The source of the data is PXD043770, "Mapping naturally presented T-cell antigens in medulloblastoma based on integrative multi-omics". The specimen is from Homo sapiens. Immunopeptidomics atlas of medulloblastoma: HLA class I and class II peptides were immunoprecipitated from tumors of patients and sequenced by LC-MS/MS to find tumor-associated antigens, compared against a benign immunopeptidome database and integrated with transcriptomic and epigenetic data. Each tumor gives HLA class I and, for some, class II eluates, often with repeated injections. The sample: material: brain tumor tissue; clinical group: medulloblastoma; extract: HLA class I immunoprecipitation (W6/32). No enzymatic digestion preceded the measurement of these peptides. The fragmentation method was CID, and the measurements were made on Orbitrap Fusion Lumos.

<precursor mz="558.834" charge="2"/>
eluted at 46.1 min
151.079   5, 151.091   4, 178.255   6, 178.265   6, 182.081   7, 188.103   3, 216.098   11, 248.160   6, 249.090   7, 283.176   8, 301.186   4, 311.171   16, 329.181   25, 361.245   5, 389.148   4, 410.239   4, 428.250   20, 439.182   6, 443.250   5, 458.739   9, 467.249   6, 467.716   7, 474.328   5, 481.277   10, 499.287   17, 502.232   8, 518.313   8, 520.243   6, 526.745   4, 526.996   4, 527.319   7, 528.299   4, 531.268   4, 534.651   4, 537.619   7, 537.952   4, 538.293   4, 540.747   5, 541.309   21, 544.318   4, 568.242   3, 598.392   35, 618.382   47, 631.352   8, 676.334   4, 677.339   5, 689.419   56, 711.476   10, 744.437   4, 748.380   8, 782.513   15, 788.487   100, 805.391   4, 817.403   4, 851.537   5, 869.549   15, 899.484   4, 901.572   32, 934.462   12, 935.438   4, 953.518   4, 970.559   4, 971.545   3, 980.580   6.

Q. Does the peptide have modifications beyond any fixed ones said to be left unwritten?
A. None to report.

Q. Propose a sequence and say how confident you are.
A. NTIVAGSLITK, confident

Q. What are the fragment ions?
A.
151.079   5 [?], 151.091   4 [?], 178.255   6 [?], 178.265   6 [?], 182.081   7 [?], 188.103   3 [a2], 216.098   11 [b2], 248.160   6 [y2], 249.090   7 [?], 283.176   8 [?], 301.186   4 [a3], 311.171   16 [b3-H2O], 329.181   25 [b3], 361.245   5 [y3], 389.148   4 [?], 410.239   4 [b4-H2O], 428.250   20 [b4], 439.182   6 [?], 443.250   5 [?], 458.739   9 [?], 467.249   6 [?], 467.716   7 [?], 474.328   5 [y4], 481.277   10 [b5-H2O], 499.287   17 [b5], 502.232   8 [?], 518.313   8 [?], 520.243   6 [?], 526.745   4 [?], 526.996   4 [?], 527.319   7 [?], 528.299   4 [?], 531.268   4 [?], 534.651   4 [?], 537.619   7 [?], 537.952   4 [?], 538.293   4 [b6-H2O], 540.747   5 [?], 541.309   21 [?], 544.318   4 [?], 568.242   3 [?], 598.392   35 [?], 618.382   47 [y6], 631.352   8 [?], 676.334   4 [?], 677.339   5 [?], 689.419   56 [y7], 711.476   10 [?], 744.437   4 [?], 748.380   8 [?], 782.513   15 [?], 788.487   100 [y8], 805.391   4 [?], 817.403   4 [?], 851.537   5 [?], 869.549   15 [?], 899.484   4 [?], 901.572   32 [y9], 934.462   12 [?], 935.438   4 [?], 953.518   4 [?], 970.559   4 [b10], 971.545   3 [?], 980.580   6 [?].

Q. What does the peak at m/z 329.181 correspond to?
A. The signal at m/z 329.181 corresponds to b3, namely the first 3 residues (NTI), charge 1+.

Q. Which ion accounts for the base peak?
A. m/z 788.487 is labelled y8, which refers to the last 8 residues (VAGSLITK), charge 1+.

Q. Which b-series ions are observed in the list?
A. b2, b3, b4, b5 and b10.